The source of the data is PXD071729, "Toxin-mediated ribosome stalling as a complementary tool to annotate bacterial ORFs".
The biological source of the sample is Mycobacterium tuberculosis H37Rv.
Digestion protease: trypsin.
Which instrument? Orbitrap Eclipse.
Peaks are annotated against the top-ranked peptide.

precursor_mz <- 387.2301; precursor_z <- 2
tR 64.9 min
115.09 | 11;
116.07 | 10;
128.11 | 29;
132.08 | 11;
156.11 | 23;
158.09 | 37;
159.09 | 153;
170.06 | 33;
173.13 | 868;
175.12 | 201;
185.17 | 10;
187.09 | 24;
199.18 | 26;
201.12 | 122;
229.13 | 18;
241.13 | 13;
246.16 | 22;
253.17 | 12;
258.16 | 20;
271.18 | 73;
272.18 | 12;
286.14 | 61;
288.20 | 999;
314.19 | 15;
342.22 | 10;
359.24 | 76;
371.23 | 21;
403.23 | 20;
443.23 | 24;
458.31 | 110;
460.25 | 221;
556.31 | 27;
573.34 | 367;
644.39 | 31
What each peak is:
175.12  y1 +R
288.20  y2 +I
403.23  y3 +D
460.25  y4 +G
573.34  y5 +I
201.12  b2 +SL
371.23  b4 +IG
158.09  y1-NH3
271.18  y2-NH3
443.23  y4-NH3
556.31  y5-NH3
173.13  a2
286.14  int IGD
Sequence: SLIGDIR
Est. probability: 99%
PTMs: none
Formula: C33H60N10O11
Error: +1.7 ppm
Matched intensity: 82%
Protein: Alanine--tRNA ligase (alaS, P9WFW7)
Protein's organism: Mycobacterium tuberculosis
Precursor neutral mass: 772.446 Da